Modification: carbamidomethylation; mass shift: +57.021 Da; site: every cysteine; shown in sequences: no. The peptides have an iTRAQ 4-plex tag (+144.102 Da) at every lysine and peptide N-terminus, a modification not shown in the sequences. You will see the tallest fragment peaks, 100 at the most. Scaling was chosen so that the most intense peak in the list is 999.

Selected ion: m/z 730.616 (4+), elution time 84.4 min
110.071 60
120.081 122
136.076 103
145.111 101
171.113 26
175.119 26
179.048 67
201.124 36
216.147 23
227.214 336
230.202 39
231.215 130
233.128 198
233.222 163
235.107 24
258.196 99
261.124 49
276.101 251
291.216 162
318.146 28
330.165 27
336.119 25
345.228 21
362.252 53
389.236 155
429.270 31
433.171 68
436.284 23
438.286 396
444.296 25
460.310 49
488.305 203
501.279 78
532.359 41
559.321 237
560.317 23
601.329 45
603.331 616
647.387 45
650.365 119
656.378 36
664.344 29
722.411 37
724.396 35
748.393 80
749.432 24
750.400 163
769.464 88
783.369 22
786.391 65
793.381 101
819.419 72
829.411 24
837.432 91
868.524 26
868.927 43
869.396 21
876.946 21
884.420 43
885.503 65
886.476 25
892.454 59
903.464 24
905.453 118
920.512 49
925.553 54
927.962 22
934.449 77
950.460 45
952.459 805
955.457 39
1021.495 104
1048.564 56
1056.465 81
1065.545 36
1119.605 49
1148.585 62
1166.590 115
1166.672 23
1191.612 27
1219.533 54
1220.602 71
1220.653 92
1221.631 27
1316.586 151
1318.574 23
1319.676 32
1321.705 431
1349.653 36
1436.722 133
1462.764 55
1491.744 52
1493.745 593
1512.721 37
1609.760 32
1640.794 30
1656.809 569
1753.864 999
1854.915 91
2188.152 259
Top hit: LMVDFSDITPYGDTTAQNRPDFK (0.99)
Chemical formula: C124[13C]6H199N31[15N]2O41S; Intensity explained: 65%; Backbone bonds with an ion: 20 of 22; Protein match: Adhesin MafA 2/3 (mafA2, Q5F6H4); Location: 271-293; Neutral mass: 2918.435 Da; Residues the ladder does not order: N18-R19, P20-D21
Annotation:
y(1) +K: 291.216
y(2) +F: 438.286
y(4) +PD: 650.365
y(6) +NR: 920.512
y(7) +Q: 1048.564
y(8) +A: 1119.605
y(9) +T: 1220.653
y(10) +T: 1321.705
y(11) +D: 1436.722
y(12) +G: 1493.745
y(13) +Y: 1656.809
y(14) +P: 1753.864
y(15) +T: 1854.915
y(15)^2: 927.962
b(1) +L: 258.196
b(2) +M: 389.236
b(3) +V: 488.305
b(4) +D: 603.331
b(5) +F: 750.400
b(6) +S: 837.432
b(7) +D: 952.459
b(8) +I: 1065.545
b(9) +T: 1166.590
y(14)-NH3^2: 868.927
b(6)-H2O: 819.419
b(7)-H2O: 934.449
b(9)-H2O: 1148.585
a(1): 230.202
a(3): 460.310
int(PY-CO): 233.128
int(FS): 235.107
int(PY): 261.124
int(PYG): 318.146
int(DIT): 330.165
int(YGD): 336.119
int(PYGD): 433.171
immonium F: 120.081
immonium Y: 136.076
whole tag: 145.111

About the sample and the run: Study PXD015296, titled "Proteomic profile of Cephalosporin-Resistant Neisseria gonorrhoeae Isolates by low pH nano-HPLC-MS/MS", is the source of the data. Species sampled: Neisseria gonorrhoeae. Sample details: material: cells; medium: GC agar; time: 20 h growth; extract: whole-cell lysate, tryptic peptides; itraq channels: reference strain ATCC 49226 (114) and three cephalosporin-resistant clinical isolates (115, 116, 117). The digesting enzyme was trypsin. The mass spectrometer used for acquisition was Q Exactive.